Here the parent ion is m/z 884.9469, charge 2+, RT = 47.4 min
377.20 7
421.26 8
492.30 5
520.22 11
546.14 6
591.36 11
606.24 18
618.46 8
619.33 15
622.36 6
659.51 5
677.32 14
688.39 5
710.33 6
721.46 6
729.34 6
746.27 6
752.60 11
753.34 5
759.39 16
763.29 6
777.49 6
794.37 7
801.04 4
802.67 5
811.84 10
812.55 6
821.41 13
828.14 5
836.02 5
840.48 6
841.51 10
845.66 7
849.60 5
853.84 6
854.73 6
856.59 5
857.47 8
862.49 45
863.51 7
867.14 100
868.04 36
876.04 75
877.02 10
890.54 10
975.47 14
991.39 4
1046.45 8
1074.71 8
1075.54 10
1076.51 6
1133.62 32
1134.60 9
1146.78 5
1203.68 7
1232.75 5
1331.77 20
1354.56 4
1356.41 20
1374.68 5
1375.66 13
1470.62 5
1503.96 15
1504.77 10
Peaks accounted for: 377.20 y3 +ETK; 492.30 y4 +D; 606.24 y6 +GG; 677.32 y7 +A; 862.49 y8 +K[Carbamidomethyl]; 975.47 y9 +I; 1046.45 y10 +A; 1133.62 y11 +S; 1232.75 y12 +V; 1331.77 y13 +V; 1503.96 y15 +GD; 821.41 y16 2+ +H; 794.37 b8; 421.26 b4-NH3; 520.22 b5-NH3; 618.46 b6-H2O; 619.33 b6-NH3; 777.49 b8-NH3; 890.54 b9-NH3; 1074.71 b10-H2O; 1075.54 b10-NH3; 1203.68 b12-NH3; 1374.68 b14-H2O; 1375.66 b14-NH3; 752.60 y15 2+ or b15-H2O 2+; 811.84 b16 2+ or y16-H2O 2+; 876.04 prec-H2O 2+; 863.51 y8 iso1; 1076.51 b10-NH3 iso1; 1134.60 y11 iso1
Leading candidate: QHGDVVSAIK[Carbamidomethyl]AGGDETK [fairly confident, 90%]
Modifications: carbamidomethylation on K10
Theoretical neutral mass: 1767.8751 Da
Error: +2.3 ppm
Share of listed intensity explained: 55%
Bonds covered: 12 of 16
Observed mass: 1767.879 Da
Residues the ladder does not order: G3-D4, E15-K17

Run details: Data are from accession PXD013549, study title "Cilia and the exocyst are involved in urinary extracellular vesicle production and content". The sample was obtained from Canis lupus familiaris. Recorded for this sample: strain: MDCK; material: extracellular vesicles from conditioned medium; medium: MEM with 5% exosome-depleted FBS; extract: ultracentrifugation pellet, tryptic digest. The proteins had been digested by trypsin. Note that the instrument was LTQ Orbitrap Elite. Fragment masses are of low resolution, good to about 0.5 m/z.